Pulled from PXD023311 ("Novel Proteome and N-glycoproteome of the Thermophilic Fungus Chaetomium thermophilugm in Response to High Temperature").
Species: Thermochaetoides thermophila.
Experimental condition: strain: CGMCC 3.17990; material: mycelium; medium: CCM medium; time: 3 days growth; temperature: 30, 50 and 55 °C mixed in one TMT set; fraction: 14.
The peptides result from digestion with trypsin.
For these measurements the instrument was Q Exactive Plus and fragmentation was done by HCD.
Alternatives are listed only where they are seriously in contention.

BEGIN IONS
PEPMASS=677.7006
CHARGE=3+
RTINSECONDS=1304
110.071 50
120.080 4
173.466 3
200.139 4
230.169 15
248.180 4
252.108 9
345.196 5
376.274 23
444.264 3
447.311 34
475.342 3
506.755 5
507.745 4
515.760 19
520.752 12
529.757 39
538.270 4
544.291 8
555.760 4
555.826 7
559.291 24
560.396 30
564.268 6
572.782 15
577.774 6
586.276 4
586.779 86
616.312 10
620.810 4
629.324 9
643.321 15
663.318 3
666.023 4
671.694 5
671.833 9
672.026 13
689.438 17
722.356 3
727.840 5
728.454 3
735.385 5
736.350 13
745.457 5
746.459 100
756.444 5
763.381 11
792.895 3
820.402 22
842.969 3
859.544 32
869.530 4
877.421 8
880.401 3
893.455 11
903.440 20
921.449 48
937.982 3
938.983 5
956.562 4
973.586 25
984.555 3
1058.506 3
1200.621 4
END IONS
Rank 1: (tmt)-DVDGFGTHNIGELAK(tmt)
Estimated confidence: 99%
Other possibilities: -
Explained intensity: 83%
Bonds covered: 14 of 14
Protein: C-1-tetrahydrofolate synthase, cytoplasmic (CTHT_0045900, G0S9H4)
Species: Chaetomium thermophilum
Residues whose order the peaks leave open: none
Fragment annotation:
y1+: 376.274
y2+: 447.311
y3+: 560.396
y4+: 689.438
y5+: 746.459
y6+: 859.544
y7+: 973.586
y8++: 555.826
b1+: 345.196
b2+: 444.264
b3+: 559.291
b4+: 616.312
b5+: 763.381
b6+: 820.402
b7+: 921.449
b8+: 1058.506
b8++: 529.757
b9++: 586.779
b10++: 643.321
b11++: 671.833
b12++: 736.350
b13++: 792.895
y5-H2O+: 728.454
y7-NH3+: 956.562
b7-H2O+: 903.440
b8-H2O++: 520.752
b9-H2O++: 577.774
b11-NH3++: 663.318
b12-NH3++: 727.840
a5+: 735.385
a7+: 893.455
precursor-H2O+++: 671.694
precursor-NH3+++: 672.026
int(HN): 252.108
imm(H): 110.071
imm(F): 120.080
whole tag: 230.169